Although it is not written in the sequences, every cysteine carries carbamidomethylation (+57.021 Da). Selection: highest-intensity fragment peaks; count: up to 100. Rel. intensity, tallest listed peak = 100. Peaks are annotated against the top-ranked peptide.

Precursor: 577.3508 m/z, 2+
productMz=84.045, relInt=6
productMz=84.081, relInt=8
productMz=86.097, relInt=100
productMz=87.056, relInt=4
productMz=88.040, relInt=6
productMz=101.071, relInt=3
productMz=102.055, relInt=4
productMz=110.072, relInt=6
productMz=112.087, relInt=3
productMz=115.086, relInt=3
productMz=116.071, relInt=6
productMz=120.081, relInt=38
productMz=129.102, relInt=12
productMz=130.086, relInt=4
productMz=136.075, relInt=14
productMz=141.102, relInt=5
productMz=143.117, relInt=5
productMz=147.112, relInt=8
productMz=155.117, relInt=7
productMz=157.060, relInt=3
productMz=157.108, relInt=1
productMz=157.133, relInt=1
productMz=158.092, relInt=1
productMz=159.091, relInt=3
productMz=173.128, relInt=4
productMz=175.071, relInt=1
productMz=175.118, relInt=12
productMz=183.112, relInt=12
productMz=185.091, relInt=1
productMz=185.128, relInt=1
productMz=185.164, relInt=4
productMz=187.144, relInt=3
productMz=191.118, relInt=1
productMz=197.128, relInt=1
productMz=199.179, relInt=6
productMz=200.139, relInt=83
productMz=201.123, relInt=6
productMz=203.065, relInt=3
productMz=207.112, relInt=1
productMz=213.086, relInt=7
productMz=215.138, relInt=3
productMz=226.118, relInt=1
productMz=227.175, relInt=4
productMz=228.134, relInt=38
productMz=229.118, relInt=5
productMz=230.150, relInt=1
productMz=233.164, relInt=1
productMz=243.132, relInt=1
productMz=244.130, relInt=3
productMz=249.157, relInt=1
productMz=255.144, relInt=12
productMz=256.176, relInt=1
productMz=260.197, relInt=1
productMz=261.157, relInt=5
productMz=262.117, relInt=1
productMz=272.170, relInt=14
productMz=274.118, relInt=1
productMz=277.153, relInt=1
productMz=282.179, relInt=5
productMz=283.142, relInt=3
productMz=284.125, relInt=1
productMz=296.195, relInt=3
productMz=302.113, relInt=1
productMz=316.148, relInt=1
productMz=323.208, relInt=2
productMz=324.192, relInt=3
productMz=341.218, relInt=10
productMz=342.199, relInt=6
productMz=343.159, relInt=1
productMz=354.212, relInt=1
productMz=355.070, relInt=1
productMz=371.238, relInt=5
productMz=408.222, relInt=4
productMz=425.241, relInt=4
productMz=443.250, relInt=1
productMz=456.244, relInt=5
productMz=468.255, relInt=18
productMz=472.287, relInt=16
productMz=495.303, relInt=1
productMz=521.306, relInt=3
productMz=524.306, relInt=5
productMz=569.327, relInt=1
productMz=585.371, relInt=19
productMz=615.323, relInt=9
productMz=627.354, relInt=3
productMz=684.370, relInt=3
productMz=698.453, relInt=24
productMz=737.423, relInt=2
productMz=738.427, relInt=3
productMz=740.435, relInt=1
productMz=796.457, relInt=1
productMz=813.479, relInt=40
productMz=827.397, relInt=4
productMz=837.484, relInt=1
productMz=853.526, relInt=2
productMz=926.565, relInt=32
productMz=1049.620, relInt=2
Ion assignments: y1 +R = 175.118, y2 +P = 272.170, y3 +V = 371.238, y4 +T = 472.287, y5 +L = 585.371, y6 +I = 698.453, y7 +D = 813.479, y8 +I = 926.565, b2 +NL = 228.134, b3 +I = 341.218, b4 +D = 456.244, b5 +I = 569.327, y1-H2O = 157.108, y1-NH3 = 158.092, y2-NH3 = 255.144, y3-NH3 = 354.212, y7-NH3 = 796.457, b3-H2O = 323.208, b3-NH3 = 324.192, a1 = 87.056, a2 = 200.139, internal-TV-CO = 173.128, internal-TV-H2O = 183.112, internal-LT-CO = 187.144, internal-VP = 197.128, internal-LI-CO = 199.179, internal-TV = 201.123, internal-LT = 215.138, internal-LI = 227.175, internal-ID = 229.118, internal-LID = 342.199, internal-DILT = 443.250, L/I immonium = 86.097, D immonium = 88.040, R-NH3 immonium = 112.087
Peptide: NLIDILTVPR
Estimated probability: 0.99
Modifications: none; Mass error: +0.3 ppm; Bonds covered: 8 of 9; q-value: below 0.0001; From protein: Clp ATPase C-terminal domain-containing protein (PTTT1_LOCUS51846, A0A8J9XCV7); Position in protein: 97-106; Species: Phaeodactylum tricornutum
Likely also present: RVPDFPDAFYLFNK (3+, m/z 576.96): y1 = 147.112, b2 = 256.176, y2 = 261.157, y3 = 408.222, b4 = 468.255, y4 = 521.306, b5 = 615.323, y5 = 684.370, b7 = 827.397

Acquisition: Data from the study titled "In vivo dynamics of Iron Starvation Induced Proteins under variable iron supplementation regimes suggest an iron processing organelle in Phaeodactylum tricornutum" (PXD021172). Species: Phaeodactylum tricornutum. Recorded for this sample: material: cells. Digest: trypsin. Spectra were acquired on Q Exactive Plus.